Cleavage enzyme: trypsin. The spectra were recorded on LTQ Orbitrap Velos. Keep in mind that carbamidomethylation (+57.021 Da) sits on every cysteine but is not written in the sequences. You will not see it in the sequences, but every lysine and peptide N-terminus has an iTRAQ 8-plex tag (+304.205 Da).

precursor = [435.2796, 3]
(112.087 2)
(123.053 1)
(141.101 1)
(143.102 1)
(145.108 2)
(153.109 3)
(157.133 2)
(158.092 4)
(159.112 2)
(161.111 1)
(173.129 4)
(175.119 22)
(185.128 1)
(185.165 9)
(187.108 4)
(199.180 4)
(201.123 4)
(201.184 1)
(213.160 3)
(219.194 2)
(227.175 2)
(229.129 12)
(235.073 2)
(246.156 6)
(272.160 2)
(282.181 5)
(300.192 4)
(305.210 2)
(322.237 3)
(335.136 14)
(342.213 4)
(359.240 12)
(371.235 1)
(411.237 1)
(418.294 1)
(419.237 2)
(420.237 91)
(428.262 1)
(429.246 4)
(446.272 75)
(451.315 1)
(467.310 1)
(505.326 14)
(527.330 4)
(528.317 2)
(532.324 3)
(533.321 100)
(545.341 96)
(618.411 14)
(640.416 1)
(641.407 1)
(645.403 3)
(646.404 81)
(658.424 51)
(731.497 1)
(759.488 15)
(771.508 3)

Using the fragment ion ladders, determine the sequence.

The precursor m/z of 435.2796 at charge 3+ translates to a neutral mass of 1302.817 Da.

y ions: C-terminus first, starting mass water plus a proton (19.018):
y1 175.119: +156.101 = R
y2 246.156: +71.037 = A
y3 359.240: +113.084 = L/I
y4 446.272: +87.032 = S
y5 545.341: +99.069 = V
y6 658.424: +113.083 = L/I
y7 771.508: +113.084 = L/I
Difference between MH+ and the last y ion: 532.32 = a gap that could be D + L/I, or E + V, or M + P, after taking off the terminal +304.21

From the N-terminus, the b series, with one proton (1.007) as its origin:
b1 420.237: +419.230 = D with the terminal +304.21
b2 533.321: +113.084 = L/I
b3 646.404: +113.083 = L/I
b4 759.488: +113.084 = L/I

Match = DLLIVSLAR, mass (calc.) = 1302.818 Da. Note that the steps do not separate L from I.

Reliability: 99%
Peak annotations: 112.09 (R-NH3 immonium); 157.13 (internal-LA-CO); 158.09 (y1-NH3); 159.11 (internal-VS-CO); 173.13 (internal-SL-CO); 175.12 (y1); 185.13 (internal-LA); 185.17 (internal-IV-CO); 187.11 (internal-VS); 199.18 (internal-LL-CO); 201.12 (internal-SL); 213.16 (internal-IV); 227.18 (internal-LL); 229.13 (y2-NH3); 246.16 (y2); 272.16 (internal-SLA); 282.18 (internal-IVS-H2O); 300.19 (internal-IVS); 305.21 (intact tag); 342.21 (y3-NH3); 359.24 (y3); 420.24 (b1); 428.26 (y4-H2O); 429.25 (y4-NH3); 446.27 (y4); 505.33 (a2); 527.33 (y5-H2O); 528.32 (y5-NH3); 533.32 (b2); 545.34 (y5); 618.41 (a3); 640.42 (y6-H2O); 646.40 (b3); 658.42 (y6); 731.50 (a4); 759.49 (b4); 771.51 (y7)